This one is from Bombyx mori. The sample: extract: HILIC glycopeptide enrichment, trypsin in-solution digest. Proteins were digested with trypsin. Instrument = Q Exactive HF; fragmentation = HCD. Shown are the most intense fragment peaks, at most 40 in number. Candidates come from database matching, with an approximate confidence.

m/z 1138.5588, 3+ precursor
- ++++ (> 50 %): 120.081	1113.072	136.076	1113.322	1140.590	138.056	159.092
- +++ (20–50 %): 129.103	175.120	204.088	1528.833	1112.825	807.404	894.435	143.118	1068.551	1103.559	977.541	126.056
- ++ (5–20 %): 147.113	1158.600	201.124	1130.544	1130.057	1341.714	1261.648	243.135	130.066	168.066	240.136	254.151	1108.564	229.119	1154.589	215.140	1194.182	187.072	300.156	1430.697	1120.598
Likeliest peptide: LINLHDAFEDDDEMVLIFEFLSGGELFER
Est. probability: 60%
Could also be: none found
Measured neutral mass: 3412.655 Da
Annotation:
F immonium	120.081
y1	175.120
y7	807.404
y8	894.435
y10	1154.589
int. GEL	300.156
y12	1430.697